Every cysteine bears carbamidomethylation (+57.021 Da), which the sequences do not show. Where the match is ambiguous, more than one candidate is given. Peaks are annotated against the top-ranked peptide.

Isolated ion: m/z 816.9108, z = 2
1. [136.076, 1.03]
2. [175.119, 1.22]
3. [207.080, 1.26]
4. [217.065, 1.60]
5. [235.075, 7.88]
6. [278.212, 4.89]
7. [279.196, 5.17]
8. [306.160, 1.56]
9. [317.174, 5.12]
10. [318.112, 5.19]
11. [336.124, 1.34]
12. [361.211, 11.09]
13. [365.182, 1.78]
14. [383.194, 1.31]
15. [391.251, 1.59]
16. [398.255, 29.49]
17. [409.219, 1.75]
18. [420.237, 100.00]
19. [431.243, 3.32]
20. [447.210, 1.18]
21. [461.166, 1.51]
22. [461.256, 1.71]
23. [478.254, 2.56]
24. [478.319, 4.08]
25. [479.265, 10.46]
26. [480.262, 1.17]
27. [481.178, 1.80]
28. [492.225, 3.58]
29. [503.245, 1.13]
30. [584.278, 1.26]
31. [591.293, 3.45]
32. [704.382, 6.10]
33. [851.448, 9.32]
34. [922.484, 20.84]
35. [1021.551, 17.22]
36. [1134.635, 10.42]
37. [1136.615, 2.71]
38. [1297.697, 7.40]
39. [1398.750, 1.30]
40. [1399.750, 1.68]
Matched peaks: 175.119 y1 +R, 306.160 y2 +M, 492.225 y4 +GE, 591.293 y5 +V, 704.382 y6 +I, 851.448 y7 +F, 922.484 y8 +A, 1021.551 y9 +V, 1134.635 y10 +L, 1297.697 y11 +Y, 1398.750 y12 +T, 235.075 b2 +M[+15.9949]S, 336.124 b3 +T, 217.065 b2-H2O, 318.112 b3-H2O, 481.178 b4-H2O, 207.080 a2, 136.076 imm Y, 1399.750 y12 isotope
ID: M[+15.9949]STYLVAFIVGEMR (prob. 0.99)
Chemical formula: C73H117N17O21S2; Monoisotopic mass: 1631.8051 Da; Bonds covered: 11 of 13; Protein's organism: Mus musculus; Neutral mass: 1631.807 Da

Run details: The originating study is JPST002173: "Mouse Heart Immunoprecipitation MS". The sample was sourced from Mus musculus. Digestion of the proteins employed trypsin. The data come from Q Exactive.